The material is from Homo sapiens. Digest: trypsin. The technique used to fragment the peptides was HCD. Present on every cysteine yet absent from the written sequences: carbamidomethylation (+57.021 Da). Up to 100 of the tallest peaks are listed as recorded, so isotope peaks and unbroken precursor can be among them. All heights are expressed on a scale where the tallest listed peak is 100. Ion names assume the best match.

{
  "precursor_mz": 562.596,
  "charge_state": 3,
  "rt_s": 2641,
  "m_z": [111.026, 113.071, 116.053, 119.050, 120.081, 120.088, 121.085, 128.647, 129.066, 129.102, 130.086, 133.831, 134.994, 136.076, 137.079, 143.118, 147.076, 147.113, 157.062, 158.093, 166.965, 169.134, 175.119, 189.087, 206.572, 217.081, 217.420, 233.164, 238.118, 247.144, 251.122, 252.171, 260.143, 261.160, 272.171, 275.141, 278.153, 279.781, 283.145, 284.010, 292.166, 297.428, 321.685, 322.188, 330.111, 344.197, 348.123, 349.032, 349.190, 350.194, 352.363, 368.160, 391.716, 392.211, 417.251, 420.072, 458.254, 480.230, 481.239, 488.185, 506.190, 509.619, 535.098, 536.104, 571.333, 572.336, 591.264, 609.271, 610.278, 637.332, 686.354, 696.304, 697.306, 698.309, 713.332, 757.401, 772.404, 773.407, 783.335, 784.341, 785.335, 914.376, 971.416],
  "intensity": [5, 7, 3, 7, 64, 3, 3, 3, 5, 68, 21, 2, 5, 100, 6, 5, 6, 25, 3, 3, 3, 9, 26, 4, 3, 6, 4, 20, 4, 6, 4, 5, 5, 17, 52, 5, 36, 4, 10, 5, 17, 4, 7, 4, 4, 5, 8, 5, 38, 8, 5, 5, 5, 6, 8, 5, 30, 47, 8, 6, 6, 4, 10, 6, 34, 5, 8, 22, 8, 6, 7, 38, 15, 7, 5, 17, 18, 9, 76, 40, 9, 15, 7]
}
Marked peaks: immonium F (120.081) | immonium F 13C (121.085) | y(1)-H2O (129.102) | y(1)-NH3 (130.086) | immonium Y (136.076) | immonium Y 13C (137.079) | y(1) (147.113) | int(SE-CO) (189.087) | int(SE) (217.081) | int(LF-CO) (233.164) | y(2)-H2O (260.143) | int(LF) (261.160) | b(2)-NH3 (275.141) | y(2) (278.153) | b(2) (292.166) | int(SEM-H2O) (330.111) | int(SEM) (348.123) | y(3) (349.190) | y(3) 13C (350.194) | int(FYG) (368.160) | y(4) (480.230) | y(5)-H2O (591.264) | y(5) (609.271) | y(5) 13C (610.278) | y(6) (696.304) | y(6) 13C (697.306) | y(6) 13C2 (698.309) | b(6) (772.404) | b(6) 13C (773.407) | y(7) (783.335) | y(7) 13C (784.341) | y(8) (914.376)
Possible identities:
1) YKLFYGMSSEMAMK: near certain
Mods: none | Monoisotopic mass: 1684.7663 Da | Explained intensity: 65% | Bond coverage: 9 of 13 | Measured neutral mass: 1684.766 Da | Order taken from the database: Y1-K2, L3-G6